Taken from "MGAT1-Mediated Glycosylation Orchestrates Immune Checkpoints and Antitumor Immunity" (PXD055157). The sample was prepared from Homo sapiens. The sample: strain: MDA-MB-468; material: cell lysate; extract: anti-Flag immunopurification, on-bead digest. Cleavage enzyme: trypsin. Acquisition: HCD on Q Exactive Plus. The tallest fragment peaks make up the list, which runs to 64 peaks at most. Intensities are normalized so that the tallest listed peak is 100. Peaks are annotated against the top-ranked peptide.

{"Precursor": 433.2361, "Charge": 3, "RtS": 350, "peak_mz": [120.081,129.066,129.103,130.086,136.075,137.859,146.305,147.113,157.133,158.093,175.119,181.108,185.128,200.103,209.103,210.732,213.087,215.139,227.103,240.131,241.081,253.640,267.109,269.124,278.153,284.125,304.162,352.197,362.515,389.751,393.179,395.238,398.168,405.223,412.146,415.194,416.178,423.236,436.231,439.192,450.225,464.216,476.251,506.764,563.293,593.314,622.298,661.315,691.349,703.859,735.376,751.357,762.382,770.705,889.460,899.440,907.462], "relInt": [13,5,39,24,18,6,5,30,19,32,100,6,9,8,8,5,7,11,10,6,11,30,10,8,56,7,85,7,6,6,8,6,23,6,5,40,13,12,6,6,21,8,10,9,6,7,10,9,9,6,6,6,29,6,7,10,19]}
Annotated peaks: 129.103 [y1-H2O], 130.086 [y1-NH3], 147.113 [y1], 157.133 [a2], 185.128 [b2], 278.153 [y2], 352.197 [internal TLH], 393.179 [y3], 423.236 [internal ATLH], 436.231 [internal HAQV], 450.225 [y8++], 464.216 [y4], 506.764 [y9++], 563.293 [y5], 691.349 [y6], 762.382 [y7], 899.440 [y8]
Assignment: IATLHAQVADMK 99%
Modified residues: none
Monoisotopic mass: 1296.6860 Da
Species: Homo sapiens
Order taken from the database: I1-A2